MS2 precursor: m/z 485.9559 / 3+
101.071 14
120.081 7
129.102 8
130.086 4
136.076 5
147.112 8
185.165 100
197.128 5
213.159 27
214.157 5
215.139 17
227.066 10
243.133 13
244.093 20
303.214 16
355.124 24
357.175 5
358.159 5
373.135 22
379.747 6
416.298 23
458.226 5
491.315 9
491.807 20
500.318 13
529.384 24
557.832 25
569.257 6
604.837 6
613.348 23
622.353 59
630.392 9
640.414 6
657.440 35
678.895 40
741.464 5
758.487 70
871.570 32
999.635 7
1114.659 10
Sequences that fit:
#1 VLEDQLTQILRK (confidence 99%)
Precursor error: +0.1 ppm
Share of listed intensity explained: 94%
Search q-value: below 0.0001
Observed mass: 1454.846 Da
Order not fixed by the main ion series: none
Peak assignments: 147.112 (y1) | 303.214 (y2) | 416.298 (y3) | 529.384 (y4) | 657.440 (y5) | 758.487 (y6) | 379.747 (y6++) | 871.570 (y7) | 999.635 (y8) | 500.318 (y8++) | 1114.659 (y9) | 557.832 (y9++) | 622.353 (y10++) | 678.895 (y11++) | 213.159 (b2) | 129.102 (y1-H2O) | 130.086 (y1-NH3) | 640.414 (y5-NH3) | 741.464 (y6-NH3) | 491.315 (y8-H2O++) | 491.807 (y8-NH3++) | 613.348 (y10-H2O++) | 185.165 (a2) | 197.128 (int(LT-H2O)) | 215.139 (int(LT)) | 243.133 (int(LE)) | 244.093 (int(DQ)) | 355.124 (int(EDQ-H2O)) | 357.175 (int(DQL)) | 358.159 (int(LED)) | 373.135 (int(EDQ)) | 458.226 (int(DQLT)) | 101.071 (immonium Q)

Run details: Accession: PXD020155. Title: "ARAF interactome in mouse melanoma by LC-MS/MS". The sample comes from Mus musculus. Sample details: strain: NRAS-mutated mouse melanoma cells; material: cultured melanoma cells; medium: HAM F-12 with 10% fetal bovine serum; extract: anti-ARAF immunoprecipitation, on-bead tryptic digest. The proteins were cleaved with trypsin. Mass spectrometer: Q Exactive HF-X. Fragmentation method: HCD.